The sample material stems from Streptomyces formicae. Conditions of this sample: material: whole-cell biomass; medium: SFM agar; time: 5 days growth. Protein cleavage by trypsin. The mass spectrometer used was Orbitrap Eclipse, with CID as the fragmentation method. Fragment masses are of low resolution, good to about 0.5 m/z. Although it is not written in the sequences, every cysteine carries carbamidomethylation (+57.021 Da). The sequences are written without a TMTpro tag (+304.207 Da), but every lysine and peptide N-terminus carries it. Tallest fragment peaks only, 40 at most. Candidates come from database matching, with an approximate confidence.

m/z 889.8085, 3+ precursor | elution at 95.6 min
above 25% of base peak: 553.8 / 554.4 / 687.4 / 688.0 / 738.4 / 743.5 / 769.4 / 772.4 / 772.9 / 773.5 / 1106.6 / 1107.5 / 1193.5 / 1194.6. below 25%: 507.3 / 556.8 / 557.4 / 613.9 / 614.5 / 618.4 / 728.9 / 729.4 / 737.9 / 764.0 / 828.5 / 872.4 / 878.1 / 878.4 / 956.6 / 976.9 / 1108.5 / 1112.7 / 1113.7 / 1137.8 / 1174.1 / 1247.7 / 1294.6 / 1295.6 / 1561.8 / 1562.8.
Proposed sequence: IAEPIQGVGGFTSPPDGLYAAFR (90%)
PTMs: only the fixed ones
Elemental formula: C117[13C]7H188N28[15N]2O35
Calculated mass: 2666.4029 Da
Precursor mass error: +0.3 ppm
Matched intensity: 49%
Bond coverage: 11 of 22
Source protein: alanine--glyoxylate transaminase (KY5_6702, A0A291QIU6)
Protein positions: 205-227
Taxon: Streptomyces formicae
Precursor neutral mass: 2666.404 Da
Specificity: one end was not made by the enzyme
Residues the ladder does not order: I1-E3, G7-V8, D16-A21, F22-R23
Peak assignments:
- y10, 1106.6
- y15-H2O 2+, 769.4
- b13-H2O 2+, 772.4
- y10 2+, 553.8
- y11, 1193.5
- b12 2+, 738.4
- b11 2+ or a4, 687.4
- b10 2+, 613.9
- b15 2+, 878.4
- b8, 1112.7
- b13, 1561.8
- b13 M+1, 1562.8
- b6, 956.6
- b5, 828.5
- b3, 618.4
- y12, 1294.6
- b12-H2O 2+, 728.9
- b21 2+, 1174.1
- y19 2+, 976.9